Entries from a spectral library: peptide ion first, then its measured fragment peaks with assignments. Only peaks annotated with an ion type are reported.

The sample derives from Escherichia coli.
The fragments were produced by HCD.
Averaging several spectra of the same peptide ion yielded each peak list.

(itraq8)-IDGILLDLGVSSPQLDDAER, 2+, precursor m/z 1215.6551
157.098 | 67 <internal GV>
158.093 | 59 <y1-NH3>
175.120 | 628 <y1>
226.120 | 144 <internal PQ>
286.142 | 73 <internal DGI>
304.163 | 43 <y2>
305.211 | 317 <whole tag>
375.201 | 972 <y3>
390.301 | 235 <a1>
418.296 | 999 <b1>
473.198 | 74 <y4-NH3>
490.228 | 632 <y4>
569.261 | 80 <internal PQLDD>
605.253 | 108 <y5>
718.336 | 77 <y6>
943.460 | 245 <y8>
1030.475 | 112 <y9>
1044.626 | 509 <b7>
1117.516 | 264 <y10>
1157.710 | 92 <b8>
1158.695 | 103 <b8 M+1>
1207.130 | 117 <precursor-NH3++>
1273.611 | 287 <y12>
1313.783 | 69 <b10>
1386.695 | 721 <y13>
1501.713 | 280 <y14>
1614.813 | 240 <y15>
1727.893 | 262 <y16>
1728.891 | 307 <y16 M+1>
1898.006 | 416 <y18>
2013.042 | 233 <y19>
2127.121 | 281 <b18>
2128.092 | 138 <b18 M+1>
Assignment confidence: 0.99

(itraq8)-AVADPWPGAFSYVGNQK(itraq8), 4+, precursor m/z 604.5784
101.072 | 126 <imm Q>
127.088 | 79 <internal PG-CO>
136.077 | 555 <imm Y>
155.083 | 378 <internal PG>
159.093 | 999 <imm W>
226.120 | 538 <internal PGA>
256.147 | 158 <internal PW-CO>
284.142 | 187 <internal PW>
305.212 | 232 <whole tag>
373.190 | 134 <internal PGAF>
376.249 | 677 <b1>
447.324 | 82 <a2>
451.319 | 680 <y1>
460.223 | 93 <internal PGAFS>
475.319 | 374 <b2>
546.358 | 204 <b3>
562.351 | 106 <y2-NH3>
579.376 | 116 <y2>
623.287 | 78 <internal PGAFSY>
661.385 | 995 <b4>
693.428 | 66 <y3>
733.419 | 108 <y4-NH3>
750.445 | 248 <y4>
758.438 | 210 <b5>
849.516 | 90 <y5>
916.521 | 92 <a6>
944.520 | 181 <b6>
Assignment confidence: 0.99

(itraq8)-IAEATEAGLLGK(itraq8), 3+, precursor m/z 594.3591
102.056 | 321 <imm E>
143.117 | 62 <internal GL-CO>
171.113 | 51 <internal GL>
183.076 | 65 <internal AE-H2O>
201.088 | 64 <internal AE>
213.087 | 58 <internal TE-H2O>
231.097 | 52 <internal TE>
305.212 | 301 <whole tag>
418.294 | 346 <b1>
451.317 | 336 <y1>
452.312 | 47 <y1 M+1>
489.332 | 184 <b2>
508.338 | 999 <y2>
618.376 | 273 <b3>
621.422 | 346 <y3>
689.412 | 242 <b4>
772.450 | 145 <b5-H2O>
790.458 | 132 <b5>
919.502 | 198 <b6>
990.543 | 101 <b7>
1047.563 | 553 <b8>
1160.652 | 80 <b9>
Assignment confidence: 0.99

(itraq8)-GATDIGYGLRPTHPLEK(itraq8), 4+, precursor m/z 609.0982
110.072 | 999 <imm H>
136.076 | 331 <imm Y>
305.211 | 225 <whole tag>
362.232 | 225 <b1>
395.753 | 309 <y4++>
433.270 | 185 <b2>
451.318 | 587 <y1>
562.351 | 156 <y2-H2O>
580.361 | 604 <y2>
649.346 | 631 <b4>
693.446 | 285 <y3>
753.919 | 190 <b12++>
790.508 | 150 <y4>
819.455 | 136 <b6>
822.447 | 348 <b13++>
822.948 | 383 <b13++ M+1>
836.482 | 154 <y12++>
Assignment confidence: 0.99